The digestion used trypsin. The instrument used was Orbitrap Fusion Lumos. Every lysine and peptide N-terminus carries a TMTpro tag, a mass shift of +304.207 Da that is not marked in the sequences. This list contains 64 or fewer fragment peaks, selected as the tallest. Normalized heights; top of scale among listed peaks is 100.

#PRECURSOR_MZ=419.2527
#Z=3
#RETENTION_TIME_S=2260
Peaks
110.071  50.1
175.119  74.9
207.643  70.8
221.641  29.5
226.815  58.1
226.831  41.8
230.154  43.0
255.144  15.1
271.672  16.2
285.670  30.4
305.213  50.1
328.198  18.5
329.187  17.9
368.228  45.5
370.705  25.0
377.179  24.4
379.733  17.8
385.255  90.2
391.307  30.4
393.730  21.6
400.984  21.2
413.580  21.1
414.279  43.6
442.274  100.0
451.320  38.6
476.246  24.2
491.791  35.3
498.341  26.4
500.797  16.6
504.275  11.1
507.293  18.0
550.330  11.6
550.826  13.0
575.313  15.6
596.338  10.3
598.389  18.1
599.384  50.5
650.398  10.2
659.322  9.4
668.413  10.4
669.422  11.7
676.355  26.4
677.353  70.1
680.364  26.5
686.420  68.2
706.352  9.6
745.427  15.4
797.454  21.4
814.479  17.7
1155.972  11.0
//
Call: HQSTLPLR (high, 99%)
Modified residues: only the fixed ones
Chemical formula: C49[13C]7H95N15[15N]2O15
Backbone bonds with an ion: 6 of 7
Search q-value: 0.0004
Measured neutral mass: 1254.736 Da
Order not shown by the fragments: P6-L7
Annotated peaks: imm(H) = 110.07, y1 = 175.12, b1^2+ = 221.64, b2^2+ = 285.67, tag ion = 305.21, b3^2+ = 329.19, y3-NH3 = 368.23, b4-H2O^2+ = 370.71, y3 = 385.26, p-NH3^3+ = 413.58, a1 = 414.28, b1 = 442.27, y4 = 498.34, y5 = 599.38, y6-H2O = 668.41, y6 = 686.42, y7-NH3 = 797.45, y7 = 814.48